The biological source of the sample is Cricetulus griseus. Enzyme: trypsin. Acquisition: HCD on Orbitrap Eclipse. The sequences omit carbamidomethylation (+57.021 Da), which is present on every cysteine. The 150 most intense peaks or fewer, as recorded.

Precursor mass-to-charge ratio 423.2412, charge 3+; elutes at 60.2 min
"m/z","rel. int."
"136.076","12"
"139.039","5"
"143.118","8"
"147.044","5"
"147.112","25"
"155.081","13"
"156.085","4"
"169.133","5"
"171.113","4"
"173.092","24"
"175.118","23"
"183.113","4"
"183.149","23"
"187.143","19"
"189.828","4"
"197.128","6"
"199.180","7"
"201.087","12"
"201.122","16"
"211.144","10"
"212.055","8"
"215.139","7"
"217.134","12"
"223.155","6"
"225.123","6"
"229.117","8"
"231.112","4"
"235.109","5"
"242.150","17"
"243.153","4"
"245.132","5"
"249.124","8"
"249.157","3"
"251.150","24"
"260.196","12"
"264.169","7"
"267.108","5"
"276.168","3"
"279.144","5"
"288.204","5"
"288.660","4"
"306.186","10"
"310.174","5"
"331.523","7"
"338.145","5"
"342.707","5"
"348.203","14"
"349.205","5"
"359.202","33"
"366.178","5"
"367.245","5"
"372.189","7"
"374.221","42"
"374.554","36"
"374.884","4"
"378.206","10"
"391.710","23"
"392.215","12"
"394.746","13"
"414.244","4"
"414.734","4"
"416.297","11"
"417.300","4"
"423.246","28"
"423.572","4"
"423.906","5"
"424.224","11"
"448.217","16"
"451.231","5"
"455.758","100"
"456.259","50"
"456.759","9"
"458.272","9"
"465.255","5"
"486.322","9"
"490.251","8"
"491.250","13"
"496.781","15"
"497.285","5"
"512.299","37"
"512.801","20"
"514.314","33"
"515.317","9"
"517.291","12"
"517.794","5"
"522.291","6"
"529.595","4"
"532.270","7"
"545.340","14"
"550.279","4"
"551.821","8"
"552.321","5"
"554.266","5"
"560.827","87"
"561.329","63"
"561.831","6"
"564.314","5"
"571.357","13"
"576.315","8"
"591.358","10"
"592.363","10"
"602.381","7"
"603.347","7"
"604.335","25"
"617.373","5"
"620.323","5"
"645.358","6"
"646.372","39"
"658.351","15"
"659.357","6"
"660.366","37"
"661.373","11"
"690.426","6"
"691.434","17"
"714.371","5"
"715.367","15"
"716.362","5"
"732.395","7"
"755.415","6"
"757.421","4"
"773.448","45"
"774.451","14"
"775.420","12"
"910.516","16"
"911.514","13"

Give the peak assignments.
147.112 y1 +K, 416.297 y3 +IR, 545.340 y4 +E, 660.366 y5 +D, 773.448 y6 +L, 910.516 y7 +H, 455.758 y7++, 512.299 y8++ +L, 560.827 y9++ +P, 374.221 y9+++, 264.169 y4-H2O++, 551.821 y9-H2O++, 217.134 a2, 423.246 p+++, 348.203 int PLH, 366.178 int HLD, 576.315 int PLHLD, 349.205 int PLH 13C, 374.554 y9+++ 13C, 417.300 y3 13C, 456.259 y7++ 13C, 456.759 y7++ 13C2, 512.801 y8++ 13C, 552.321 y9-H2O++ 13C, 561.329 y9++ 13C, 561.831 y9++ 13C2, 661.373 y5 13C, 774.451 y6 13C, 911.514 y7 13C

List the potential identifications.
FPLHLDEIRK
Confidence: very high
Alternatives: none close